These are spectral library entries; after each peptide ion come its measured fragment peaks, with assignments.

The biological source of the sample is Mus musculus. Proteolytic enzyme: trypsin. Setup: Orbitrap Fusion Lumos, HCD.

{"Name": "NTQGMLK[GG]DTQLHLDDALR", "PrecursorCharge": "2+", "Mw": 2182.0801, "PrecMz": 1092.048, "mz_array": [175.118,178.288,344.154,359.240,401.177,456.220,471.255,474.265,514.211,515.192,532.217,544.289,589.293,610.260,627.287,645.306,700.363,702.374,769.902,826.434,839.432,887.443,891.961,920.474,920.964,952.520,967.471,975.495,975.990,984.502,1002.483,1026.015,1026.512,1035.026,1063.542,1074.526,1080.580,1083.030,1083.529,1084.049,1181.620,1279.645,1296.651,1296.921,1297.391,1344.657,1481.712,1521.771,1538.783,1594.791,1651.862,1709.803,1782.927,1824.867,1839.934], "intensity_array": [22,6,6,42,21,13,6,46,7,7,10,6,38,6,4,8,7,47,15,17,90,9,13,34,20,46,7,15,31,13,8,6,11,31,13,12,18,22,49,29,76,9,100,9,10,10,18,7,73,12,36,9,13,10,35], "label": ["y1","","b3","y3","b4","","internal-LK[GG]D","y4","b5-H2O","b5-NH3","b5","internal-GMLK[GG]","y5","","b6-H2O","b6","","y6","y12²⁺","y13²⁺","y7","b7","y14²⁺","y15²⁺","","y8","","y16-H2O²⁺","y16-NH3²⁺","y16²⁺","b8","y17-H2O²⁺","y17-NH3²⁺","y17²⁺","y9-NH3","","y9","prec-H2O²⁺","prec-NH3²⁺","","y10","y11-NH3","y11","","","b11","b12","y12-NH3","y12","b13","y13","b14","y14","b15","y15"]}
Conf.: 0.99

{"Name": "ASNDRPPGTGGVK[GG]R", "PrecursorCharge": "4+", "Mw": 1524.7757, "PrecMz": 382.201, "mz_array": [129.102,131.081,136.075,141.102,157.060,159.076,175.118,184.072,202.081,221.127,230.155,249.159,255.108,258.665,272.135,287.175,307.959,315.687,354.175,360.235,380.210,386.178,391.193,417.257,454.246,454.901,456.184,459.302,473.212,491.778,504.283,512.806,514.310,516.323,523.262,541.315,561.317,569.826,573.346,589.821,598.830,618.334,618.832,620.282,627.342,630.367,637.310,638.322,647.345,655.851,662.353,667.334,670.853,674.400,675.849,676.350,684.364,690.342,707.312,713.407,724.338,731.417,788.440,982.546], "intensity_array": [18,41,13,9,10,36,43,23,14,13,9,19,13,21,9,30,9,8,14,28,9,17,26,57,9,9,16,14,12,9,11,9,13,47,11,12,10,24,85,11,18,14,17,9,66,100,20,10,9,20,17,9,13,10,9,9,17,8,13,8,13,32,26,13], "label": ["","a2","","","","b2","y1","internal-SN-H2O","internal-SN","","","","b3-H2O","y3²⁺","internal-DR","y4²⁺","","y5²⁺","","","","internal-NDR","","y2","","","","","internal-SNDR","y9²⁺","","","","y3","","","y10-NH3²⁺","y10²⁺","y4","","","y11-H2O²⁺","y11-NH3²⁺","","y11²⁺","y5","","","","","","b13-H2O²⁺","","","y12-NH3²⁺","b13²⁺","y12²⁺","","","y6-H2O","","y6","y7","y9"]}
Conf.: 0.99